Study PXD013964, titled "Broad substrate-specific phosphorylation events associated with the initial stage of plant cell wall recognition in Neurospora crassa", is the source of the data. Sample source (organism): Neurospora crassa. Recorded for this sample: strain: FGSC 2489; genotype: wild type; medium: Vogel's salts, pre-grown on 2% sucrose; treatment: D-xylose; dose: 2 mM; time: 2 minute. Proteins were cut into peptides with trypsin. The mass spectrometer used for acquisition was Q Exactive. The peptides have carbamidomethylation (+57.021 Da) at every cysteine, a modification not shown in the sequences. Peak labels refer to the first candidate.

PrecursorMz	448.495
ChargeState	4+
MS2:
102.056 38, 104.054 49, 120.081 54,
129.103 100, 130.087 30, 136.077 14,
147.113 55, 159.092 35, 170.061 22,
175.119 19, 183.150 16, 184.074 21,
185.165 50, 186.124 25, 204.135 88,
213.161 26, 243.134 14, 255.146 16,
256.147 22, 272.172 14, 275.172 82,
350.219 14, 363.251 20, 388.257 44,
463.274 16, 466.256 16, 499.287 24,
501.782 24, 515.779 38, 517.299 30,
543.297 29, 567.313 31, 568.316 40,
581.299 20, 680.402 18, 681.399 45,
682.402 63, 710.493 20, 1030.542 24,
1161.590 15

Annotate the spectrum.
y1 +K (147.113), y2 +G (204.135), y3 +A (275.172), y4 +L (388.257), y5 +E (517.299), b8 (1030.542), b8^2+ (515.779), b9 +M (1161.590), b9^2+ (581.299), y1-H2O (129.103), y1-NH3 (130.087), y2-H2O (186.124), y5-H2O (499.287), internal-IE (243.134), E immonium (102.056), M immonium (104.054), Y immonium (136.077), W immonium (159.092)

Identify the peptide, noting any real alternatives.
{"KDYWRPLAMIELAGK": "99%"}

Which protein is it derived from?
Large ribosomal subunit protein mL67 (mhr1, Q7RYM5), residues 128 to 142.

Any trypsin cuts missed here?
1 found, after K1.